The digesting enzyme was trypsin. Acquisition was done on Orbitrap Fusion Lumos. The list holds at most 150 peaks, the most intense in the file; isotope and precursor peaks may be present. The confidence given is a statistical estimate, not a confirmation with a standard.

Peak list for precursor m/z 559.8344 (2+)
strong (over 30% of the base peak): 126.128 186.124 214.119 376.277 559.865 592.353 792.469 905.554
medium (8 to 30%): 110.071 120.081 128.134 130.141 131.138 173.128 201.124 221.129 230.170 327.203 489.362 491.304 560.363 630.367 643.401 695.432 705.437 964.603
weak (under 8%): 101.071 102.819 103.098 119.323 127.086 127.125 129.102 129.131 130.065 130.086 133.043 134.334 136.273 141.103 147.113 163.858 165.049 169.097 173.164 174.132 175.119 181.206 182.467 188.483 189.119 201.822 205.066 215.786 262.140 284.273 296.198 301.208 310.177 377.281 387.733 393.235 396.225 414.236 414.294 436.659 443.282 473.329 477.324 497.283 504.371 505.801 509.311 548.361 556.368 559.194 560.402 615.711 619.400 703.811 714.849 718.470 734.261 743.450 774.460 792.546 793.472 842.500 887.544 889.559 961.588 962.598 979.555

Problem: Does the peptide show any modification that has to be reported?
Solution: Yes, a TMT 6/10/11-plex tag on K8.

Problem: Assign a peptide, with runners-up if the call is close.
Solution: NVLSLTDK(+229.16), 99%

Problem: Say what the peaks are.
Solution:
126.13 → reporter
127.13 → reporter
128.13 → reporter
129.13 → reporter
130.14 → reporter
131.14 → reporter
173.13 → internal-LS-CO
174.13 → internal-LS-CO isotope
186.12 → a2
201.12 → internal-LS
214.12 → b2
230.17 → intact tag
310.18 → b3-NH3
327.20 → b3
376.28 → y1
377.28 → y1 isotope
387.73 → y5-H2O(2+)
396.23 → b4-H2O
414.24 → b4
491.30 → y2
509.31 → b5-H2O
592.35 → y3
705.44 → y4
774.46 → y5-H2O
792.47 → y5
793.47 → y5 isotope
887.54 → y6-H2O
905.55 → y6

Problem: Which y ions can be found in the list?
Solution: y1, y2, y3, y4, y5 and y6.

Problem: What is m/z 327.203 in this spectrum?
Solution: The annotation at m/z 327.203 is b3, which stands for the first 3 residues (NVL), charge 1+.

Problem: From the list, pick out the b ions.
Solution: b2, b3 and b4.